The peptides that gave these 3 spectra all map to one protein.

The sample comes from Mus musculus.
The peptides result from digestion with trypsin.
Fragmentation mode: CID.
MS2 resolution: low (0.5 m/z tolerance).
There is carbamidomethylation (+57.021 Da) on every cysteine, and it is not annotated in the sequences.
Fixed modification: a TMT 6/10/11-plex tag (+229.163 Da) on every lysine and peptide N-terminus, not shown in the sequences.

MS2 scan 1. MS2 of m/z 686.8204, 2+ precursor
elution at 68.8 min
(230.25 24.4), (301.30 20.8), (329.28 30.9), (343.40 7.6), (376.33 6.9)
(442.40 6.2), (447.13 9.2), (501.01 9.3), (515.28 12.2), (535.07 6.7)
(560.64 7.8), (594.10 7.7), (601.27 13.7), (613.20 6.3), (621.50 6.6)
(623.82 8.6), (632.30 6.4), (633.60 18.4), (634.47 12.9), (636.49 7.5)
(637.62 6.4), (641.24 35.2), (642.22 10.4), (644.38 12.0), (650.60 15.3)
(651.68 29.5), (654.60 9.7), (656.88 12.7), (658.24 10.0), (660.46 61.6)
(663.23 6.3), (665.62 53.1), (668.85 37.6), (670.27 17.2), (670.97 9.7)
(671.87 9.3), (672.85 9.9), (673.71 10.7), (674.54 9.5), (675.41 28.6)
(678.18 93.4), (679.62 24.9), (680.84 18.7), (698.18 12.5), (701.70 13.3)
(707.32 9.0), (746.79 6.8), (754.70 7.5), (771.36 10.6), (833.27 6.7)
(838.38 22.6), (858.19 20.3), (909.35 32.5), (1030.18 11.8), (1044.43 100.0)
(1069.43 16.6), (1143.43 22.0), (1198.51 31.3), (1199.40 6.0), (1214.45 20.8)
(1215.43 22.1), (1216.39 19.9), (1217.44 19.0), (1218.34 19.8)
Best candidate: VWCYACER
How sure: very strong, 99%
Next best: none close
Ion assignments: a1 301.30, b1 329.28, y3-NH3 447.13, b2 515.28, y4 535.07, b3 675.41, p-H2O(2+) 678.18, y5 698.18, b4 838.38, y6 858.19, b5 909.35, y7 1044.43, b6 1069.43, b7 1198.51, b7 iso1 1199.40

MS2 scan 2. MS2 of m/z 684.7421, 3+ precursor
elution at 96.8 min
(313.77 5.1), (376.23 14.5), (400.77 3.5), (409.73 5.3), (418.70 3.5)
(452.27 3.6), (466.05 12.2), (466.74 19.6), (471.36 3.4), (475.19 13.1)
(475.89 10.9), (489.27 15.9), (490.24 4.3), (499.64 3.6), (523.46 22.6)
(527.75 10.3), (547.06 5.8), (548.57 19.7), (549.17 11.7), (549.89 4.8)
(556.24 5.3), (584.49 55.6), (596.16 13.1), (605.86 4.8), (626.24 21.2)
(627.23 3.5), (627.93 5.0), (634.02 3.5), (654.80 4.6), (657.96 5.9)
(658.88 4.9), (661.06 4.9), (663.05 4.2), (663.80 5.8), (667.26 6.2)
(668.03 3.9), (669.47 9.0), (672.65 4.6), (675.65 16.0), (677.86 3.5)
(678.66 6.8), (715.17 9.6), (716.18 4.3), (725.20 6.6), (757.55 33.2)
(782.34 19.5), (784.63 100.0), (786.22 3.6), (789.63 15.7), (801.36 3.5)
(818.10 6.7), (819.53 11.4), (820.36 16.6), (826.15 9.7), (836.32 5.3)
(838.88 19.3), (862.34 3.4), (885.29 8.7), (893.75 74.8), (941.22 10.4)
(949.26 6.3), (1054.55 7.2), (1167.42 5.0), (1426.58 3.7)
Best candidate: VLCLPEILCVHLK
How sure: very strong, 99%
Next best: none close
Ion assignments: y3(2+) 313.77, y1 376.23, y2 489.27, y2 iso1 490.24, y6(2+) 499.64, b7(2+) 527.75, y7(2+) 556.24, b8(2+) 584.49, y3 626.24, y3 iso1 627.23, y9(2+) 669.47, b4 715.17, b4 iso1 716.18, y4 725.20, b11(2+) 782.34, b12(2+) 838.88, y12(2+) 862.34, y5 885.29, b6 941.22, b7 1054.55, b8 1167.42, b10 1426.58

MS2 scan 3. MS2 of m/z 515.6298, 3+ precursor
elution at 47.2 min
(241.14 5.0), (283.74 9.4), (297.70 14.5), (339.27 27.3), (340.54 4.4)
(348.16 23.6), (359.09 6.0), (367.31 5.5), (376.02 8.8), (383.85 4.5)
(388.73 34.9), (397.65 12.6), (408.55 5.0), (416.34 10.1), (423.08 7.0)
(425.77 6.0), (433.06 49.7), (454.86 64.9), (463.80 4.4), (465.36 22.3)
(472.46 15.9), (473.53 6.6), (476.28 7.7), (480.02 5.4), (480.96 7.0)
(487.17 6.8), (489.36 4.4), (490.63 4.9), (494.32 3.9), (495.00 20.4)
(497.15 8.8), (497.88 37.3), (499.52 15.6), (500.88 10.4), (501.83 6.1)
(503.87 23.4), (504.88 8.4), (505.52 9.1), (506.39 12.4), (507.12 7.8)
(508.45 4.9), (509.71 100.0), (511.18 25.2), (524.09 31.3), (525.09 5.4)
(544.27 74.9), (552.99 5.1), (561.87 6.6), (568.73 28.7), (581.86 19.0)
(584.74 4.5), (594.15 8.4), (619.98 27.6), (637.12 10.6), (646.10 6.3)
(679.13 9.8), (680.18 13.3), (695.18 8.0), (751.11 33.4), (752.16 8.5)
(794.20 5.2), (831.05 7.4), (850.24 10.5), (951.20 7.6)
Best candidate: HNLTVNLTTFR
How sure: very strong, 99%
Next best: none close
Ion assignments: b2(2+) 241.14, b3(2+) 297.70, b4(2+) 348.16, y6(2+) 376.02, b5-H2O(2+) 388.73, b5(2+) 397.65, y3 423.08, y7(2+) 425.77, b6(2+) 454.86, y8(2+) 476.28, b2 480.96, y4-NH3 507.12, p-H2O(3+) 509.71, b7(2+) 511.18, y4 524.09, y4 iso1 525.09, b8(2+) 561.87, b3 594.15, y5 637.12, b4 695.18, y6 751.11, y6 iso1 752.16, b5 794.20, y7 850.24, y8 951.20

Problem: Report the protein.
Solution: Ubiquitin carboxyl-terminal hydrolase 20 (Usp20, Q8C6M1).

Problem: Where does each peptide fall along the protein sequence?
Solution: HNLTVNLTTFR (70-80), VWCYACER (81-88), VLCLPEILCVHLK (577-589).

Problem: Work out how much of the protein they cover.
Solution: Residues covered: 32; residues in the protein: 916; coverage: 3%.